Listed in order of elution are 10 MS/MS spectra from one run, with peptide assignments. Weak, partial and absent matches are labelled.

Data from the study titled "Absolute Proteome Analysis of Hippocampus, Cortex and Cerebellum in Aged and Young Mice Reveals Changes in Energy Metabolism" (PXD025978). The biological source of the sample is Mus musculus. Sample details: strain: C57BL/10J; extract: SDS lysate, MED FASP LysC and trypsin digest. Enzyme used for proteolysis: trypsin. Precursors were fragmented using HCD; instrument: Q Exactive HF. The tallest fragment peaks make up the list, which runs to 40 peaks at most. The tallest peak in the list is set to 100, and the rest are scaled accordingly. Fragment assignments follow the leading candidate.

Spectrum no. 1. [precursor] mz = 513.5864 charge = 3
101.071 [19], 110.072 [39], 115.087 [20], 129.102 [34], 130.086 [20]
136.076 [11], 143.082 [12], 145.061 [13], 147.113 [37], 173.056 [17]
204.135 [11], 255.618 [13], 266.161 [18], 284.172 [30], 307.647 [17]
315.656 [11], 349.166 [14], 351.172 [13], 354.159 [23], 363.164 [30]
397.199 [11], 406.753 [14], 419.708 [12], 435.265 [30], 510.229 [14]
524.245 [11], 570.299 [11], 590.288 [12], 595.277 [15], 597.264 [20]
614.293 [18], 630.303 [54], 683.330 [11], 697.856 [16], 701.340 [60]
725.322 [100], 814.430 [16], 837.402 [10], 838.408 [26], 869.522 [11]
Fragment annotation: 110.072 = H immonium; 129.102 = y1-H2O+; 130.086 = y1-NH3+; 147.113 = y1+; 204.135 = y2+; 255.618 = b4++; 315.656 = y6++; 363.164 = b3+; 510.229 = b4+; 630.303 = y6+
Proposed peptide: M(ox)KSFWGRHMSAGK, 85%; alternatively MKSFWGRHM(ox)SAGK, 5%
Modified residues: oxidation on M1
Molecular formula: C67H103N21O17S2
Matched intensity: 30%
Backbone bonds with an ion: 5 of 12
Residues whose order the peaks leave open: M1-S3, W5-R7, H8-A11

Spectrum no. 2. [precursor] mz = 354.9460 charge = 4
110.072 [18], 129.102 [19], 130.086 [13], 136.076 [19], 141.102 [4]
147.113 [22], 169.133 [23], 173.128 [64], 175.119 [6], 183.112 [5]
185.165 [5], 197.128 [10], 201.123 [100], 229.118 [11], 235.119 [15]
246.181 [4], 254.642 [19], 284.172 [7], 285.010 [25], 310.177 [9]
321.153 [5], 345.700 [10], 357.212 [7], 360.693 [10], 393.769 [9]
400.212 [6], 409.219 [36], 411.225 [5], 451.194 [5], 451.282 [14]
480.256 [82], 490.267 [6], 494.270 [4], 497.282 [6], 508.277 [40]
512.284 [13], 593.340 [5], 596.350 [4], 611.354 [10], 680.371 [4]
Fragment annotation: 110.072 = H immonium; 129.102 = y1-H2O+; 130.086 = y1-NH3+; 147.113 = y1+; 235.119 = b2+; 246.181 = y2+; 357.212 = y3-NH3+; 360.693 = b6++; 400.212 = b7-H2O++; 409.219 = b7++; 451.194 = b4+; 480.256 = internal RPPE; 680.371 = internal PTDIRP
Proposed peptide: HPTDIRPPEQVK, 99%
Modified residues: none
Molecular formula: C62H101N19O19
Matched intensity: 36%
Backbone bonds with an ion: 6 of 11
Residues whose order the peaks leave open: H1-P2, T3-D4, I5-R6, P8-Q10

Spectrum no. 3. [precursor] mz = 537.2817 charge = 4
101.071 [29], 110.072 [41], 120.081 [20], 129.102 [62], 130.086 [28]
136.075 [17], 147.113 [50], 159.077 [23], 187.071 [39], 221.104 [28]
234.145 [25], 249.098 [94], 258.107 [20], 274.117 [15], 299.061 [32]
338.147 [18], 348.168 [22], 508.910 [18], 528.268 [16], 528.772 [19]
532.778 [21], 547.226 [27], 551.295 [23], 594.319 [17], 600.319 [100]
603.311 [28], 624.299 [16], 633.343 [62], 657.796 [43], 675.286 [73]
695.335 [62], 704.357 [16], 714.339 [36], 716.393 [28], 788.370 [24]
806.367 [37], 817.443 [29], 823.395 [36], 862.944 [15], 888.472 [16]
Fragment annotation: 101.071 = Q immonium; 110.072 = H immonium; 120.081 = F immonium; 129.102 = y1-H2O+; 130.086 = y1-NH3+; 147.113 = y1+; 159.077 = internal TG; 221.104 = a2+; 234.145 = y2+; 249.098 = b2+; 348.168 = b3+; 532.778 = prec-H2O++++; 551.295 = y16+++; 600.319 = y17+++; 633.343 = y18+++; 862.944 = b16++
Proposed peptide: (pyro)-QHVFLRTTGRQSATSATSSK, 90%
Modified residues: cyclisation to pyroglutamate on the N-terminus
Molecular formula: C90H148N30O31
Matched intensity: 49%
Backbone bonds with an ion: 6 of 19
Residues whose order the peaks leave open: Q1-H2, L5-A16, T17-S18

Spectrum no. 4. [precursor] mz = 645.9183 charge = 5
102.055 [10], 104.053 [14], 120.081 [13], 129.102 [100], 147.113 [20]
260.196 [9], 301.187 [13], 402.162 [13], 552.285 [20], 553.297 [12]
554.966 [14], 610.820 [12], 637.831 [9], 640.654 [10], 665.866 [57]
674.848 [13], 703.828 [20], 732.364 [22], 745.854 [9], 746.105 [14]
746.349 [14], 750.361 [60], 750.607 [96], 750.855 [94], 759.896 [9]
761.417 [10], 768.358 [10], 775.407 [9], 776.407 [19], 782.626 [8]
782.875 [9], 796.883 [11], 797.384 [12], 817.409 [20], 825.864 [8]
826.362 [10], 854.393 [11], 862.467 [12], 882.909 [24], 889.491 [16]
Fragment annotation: 102.055 = E immonium; 104.053 = M immonium; 120.081 = F immonium; 129.102 = y1-H2O+; 147.113 = y1+; 260.196 = y2+; 553.297 = y9++; 610.820 = y10++; 665.866 = b12++; 674.848 = y11++; 732.364 = y12++; 759.896 = b14++; 796.883 = y13++; 797.384 = y13++ iso1; 817.409 = b15++; 854.393 = y14++; 882.909 = y15++
Proposed peptide: VKPPRPRAPESDMGDEDQDQERDAVFLK, 90%
Modified residues: none
Molecular formula: C136H217N41O48S
Matched intensity: 43%
Backbone bonds with an ion: 10 of 27
Residues whose order the peaks leave open: V1-D12, Q20-F26

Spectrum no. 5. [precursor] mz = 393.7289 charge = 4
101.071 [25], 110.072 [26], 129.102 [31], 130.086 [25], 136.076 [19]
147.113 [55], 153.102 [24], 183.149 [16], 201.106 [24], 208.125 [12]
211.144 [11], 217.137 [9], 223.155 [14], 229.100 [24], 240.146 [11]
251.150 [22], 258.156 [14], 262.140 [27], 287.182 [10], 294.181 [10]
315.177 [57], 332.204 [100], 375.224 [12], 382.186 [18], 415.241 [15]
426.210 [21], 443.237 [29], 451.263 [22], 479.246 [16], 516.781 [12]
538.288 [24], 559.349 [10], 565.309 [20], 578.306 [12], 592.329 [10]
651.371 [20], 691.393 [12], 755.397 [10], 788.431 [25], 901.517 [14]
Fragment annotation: 101.071 = Q immonium; 129.102 = y1-H2O+; 130.086 = y1-NH3+; 147.113 = y1+; 211.144 = b2-NH3+; 451.263 = y8++; 578.306 = y5+; 691.393 = y6+; 901.517 = y8+
Proposed peptide: KVDLSQPLIATCRK, 90%
Modified residues: none
Molecular formula: C68H122N20O20S
Matched intensity: 24%
Backbone bonds with an ion: 4 of 13
Residues whose order the peaks leave open: K1-Q6, P7-L8, A10-R13

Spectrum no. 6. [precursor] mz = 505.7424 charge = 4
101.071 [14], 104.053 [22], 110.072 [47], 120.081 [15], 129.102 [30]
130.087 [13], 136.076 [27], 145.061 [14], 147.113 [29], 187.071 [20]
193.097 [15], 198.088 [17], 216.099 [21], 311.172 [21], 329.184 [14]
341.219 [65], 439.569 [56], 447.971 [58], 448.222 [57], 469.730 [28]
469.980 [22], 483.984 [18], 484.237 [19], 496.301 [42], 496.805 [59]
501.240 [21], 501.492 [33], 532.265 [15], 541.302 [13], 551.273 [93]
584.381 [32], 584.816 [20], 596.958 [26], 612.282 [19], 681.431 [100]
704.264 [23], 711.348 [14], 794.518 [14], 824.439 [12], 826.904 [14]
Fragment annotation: 104.053 = M immonium; 110.072 = H immonium; 120.081 = F immonium; 136.076 = Y immonium; 145.061 = b2+; 439.569 = y10+++; 447.971 = y14++++; 448.222 = y14++++ iso1; 469.730 = y15++++; 469.980 = y15++++ iso1; 483.984 = y16++++; 484.237 = y16++++ iso1; 501.240 = prec-H2O++++; 501.492 = prec-H2O++++ iso1; 532.265 = y12+++; 541.302 = y8-NH3++; 551.273 = y13+++; 584.816 = y9-NH3++; 596.958 = y14+++; 704.264 = b7+
Proposed peptide: SGSHGYDMSTFIRRYSR, 90%
Modified residues: none
Molecular formula: C86H130N28O27S
Matched intensity: 53%
Backbone bonds with an ion: 6 of 16
Residues whose order the peaks leave open: Y6-D7, M8-R17
Likely co-fragmented peptide: QSLPPGLAVK (2+), giving 147.113 = y1+; 216.099 = b2+; 329.184 = b3+; 584.381 = y6+; 681.431 = y7+; 794.518 = y8+

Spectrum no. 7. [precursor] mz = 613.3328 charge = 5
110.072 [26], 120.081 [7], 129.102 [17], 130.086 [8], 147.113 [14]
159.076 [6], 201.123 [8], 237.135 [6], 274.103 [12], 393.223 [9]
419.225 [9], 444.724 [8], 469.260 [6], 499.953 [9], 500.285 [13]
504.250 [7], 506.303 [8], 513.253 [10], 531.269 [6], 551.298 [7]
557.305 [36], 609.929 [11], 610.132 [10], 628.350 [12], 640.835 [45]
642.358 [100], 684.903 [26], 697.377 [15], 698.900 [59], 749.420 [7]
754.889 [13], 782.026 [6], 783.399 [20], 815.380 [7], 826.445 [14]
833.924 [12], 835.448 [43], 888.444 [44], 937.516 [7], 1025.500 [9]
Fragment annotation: 110.072 = H immonium; 129.102 = y1-H2O+; 130.086 = y1-NH3+; 147.113 = y1+; 159.076 = internal TG; 201.123 = internal SL; 237.135 = internal VH; 274.103 = internal TGD; 393.223 = internal GVVH; 419.225 = y4+; 444.724 = y9++; 499.953 = b14+++; 500.285 = b14+++ iso1; 504.250 = y10-H2O++; 513.253 = y10++; 557.305 = b10++; 609.929 = prec-NH3^5; 610.132 = prec-NH3^5 iso1; 640.835 = y13++; 642.358 = b6+; 697.377 = y14++; 698.900 = b13++; 749.420 = b14++; 754.889 = y15++; 783.399 = y16++; 826.445 = b16-H2O++; 833.924 = y17++; 835.448 = b16++; 888.444 = y9+; 1025.500 = y10+
Proposed peptide: LRDSLGRTVDLGLTGDLGVVHPSLGDSANK, 90%
Modified residues: none
Molecular formula: C130H220N40O45
Matched intensity: 87%
Backbone bonds with an ion: 11 of 29
Residues whose order the peaks leave open: L1-G6, R7-D10, L11-L13, G18-V20, P22-D26, S27-N29

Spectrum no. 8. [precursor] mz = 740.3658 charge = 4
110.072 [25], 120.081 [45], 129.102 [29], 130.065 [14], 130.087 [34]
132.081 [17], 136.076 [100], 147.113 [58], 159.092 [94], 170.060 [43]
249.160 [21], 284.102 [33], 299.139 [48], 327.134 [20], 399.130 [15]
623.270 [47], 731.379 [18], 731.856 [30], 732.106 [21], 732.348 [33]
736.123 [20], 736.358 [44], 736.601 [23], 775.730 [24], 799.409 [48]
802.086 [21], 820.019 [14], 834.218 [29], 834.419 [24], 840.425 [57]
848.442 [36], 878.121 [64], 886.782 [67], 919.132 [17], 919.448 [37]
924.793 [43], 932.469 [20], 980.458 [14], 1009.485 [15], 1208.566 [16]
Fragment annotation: 110.072 = H immonium; 120.081 = F immonium; 129.102 = y1-H2O+; 130.087 = y1-NH3+; 147.113 = y1+; 159.092 = W immonium; 284.102 = b2-NH3+; 399.130 = b3-NH3+; 775.730 = y20+++; 799.409 = y21+++; 848.442 = y22+++; 886.782 = y23+++; 924.793 = y24+++; 932.469 = y16-NH3++
Proposed peptide: WNDFAEDSLRVIQHNALEDRSISDK, 90%
Modified residues: none
Molecular formula: C127H196N38O44
Matched intensity: 41%
Backbone bonds with an ion: 6 of 24
Residues whose order the peaks leave open: E6-D24

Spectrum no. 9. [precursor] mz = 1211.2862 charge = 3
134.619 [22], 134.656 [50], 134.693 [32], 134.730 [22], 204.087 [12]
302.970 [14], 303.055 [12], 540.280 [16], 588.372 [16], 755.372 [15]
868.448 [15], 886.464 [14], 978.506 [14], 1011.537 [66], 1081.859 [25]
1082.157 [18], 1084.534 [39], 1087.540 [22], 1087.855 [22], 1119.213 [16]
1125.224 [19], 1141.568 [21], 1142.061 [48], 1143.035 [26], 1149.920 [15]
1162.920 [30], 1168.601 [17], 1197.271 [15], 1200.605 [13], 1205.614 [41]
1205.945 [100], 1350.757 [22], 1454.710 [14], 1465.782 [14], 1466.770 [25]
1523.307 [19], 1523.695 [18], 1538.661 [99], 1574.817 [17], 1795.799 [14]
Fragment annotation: 588.372 = y6+; 1141.568 = b21++; 1142.061 = b21++ iso1; 1205.614 = prec-NH3+++; 1205.945 = prec-NH3+++ iso1; 1350.757 = y14+; 1465.782 = y15+
Proposed peptide: (ac)-SGPTTDTPAAIQICRIMRPDDANVAGNVHGGTILK, 60%

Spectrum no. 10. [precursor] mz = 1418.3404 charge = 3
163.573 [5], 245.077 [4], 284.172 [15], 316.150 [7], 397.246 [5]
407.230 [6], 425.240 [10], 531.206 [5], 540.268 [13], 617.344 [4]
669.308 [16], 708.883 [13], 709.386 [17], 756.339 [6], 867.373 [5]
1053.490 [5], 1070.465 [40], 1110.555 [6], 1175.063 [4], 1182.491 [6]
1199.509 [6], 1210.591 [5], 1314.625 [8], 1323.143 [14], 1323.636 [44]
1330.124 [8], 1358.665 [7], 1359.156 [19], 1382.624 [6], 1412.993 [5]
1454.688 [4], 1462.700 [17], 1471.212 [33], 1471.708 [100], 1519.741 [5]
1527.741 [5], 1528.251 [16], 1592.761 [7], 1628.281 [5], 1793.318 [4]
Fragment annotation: 245.077 = internal DE; 284.172 = y2+; 316.150 = internal SID; 397.246 = a4+; 407.230 = b4-H2O+; 425.240 = b4+; 540.268 = b5+; 669.308 = b6+; 708.883 = y12++; 709.386 = y12++ iso1; 756.339 = b7+; 867.373 = b8-H2O+; 1070.465 = b10+; 1182.491 = b11-NH3+; 1199.509 = b11+; 1314.625 = y23-NH3++; 1323.143 = y23++; 1358.665 = y24++; 1359.156 = y24++ iso1; 1462.700 = y26-NH3++; 1471.212 = y26++; 1471.708 = y26++ iso1; 1527.741 = y27++; 1528.251 = y27++ iso1
Proposed peptide: (pyro)-QISIDESENAELPQAPEAENSTEELEPSPPLRQLEDHK, 90%
Modified residues: cyclisation to pyroglutamate on the N-terminus
Molecular formula: C180H282N48O71
Matched intensity: 76%
Backbone bonds with an ion: 11 of 37
Residues whose order the peaks leave open: Q1-I4, E8-A10, P13-Q14, P16-E26, P27-D36, H37-K38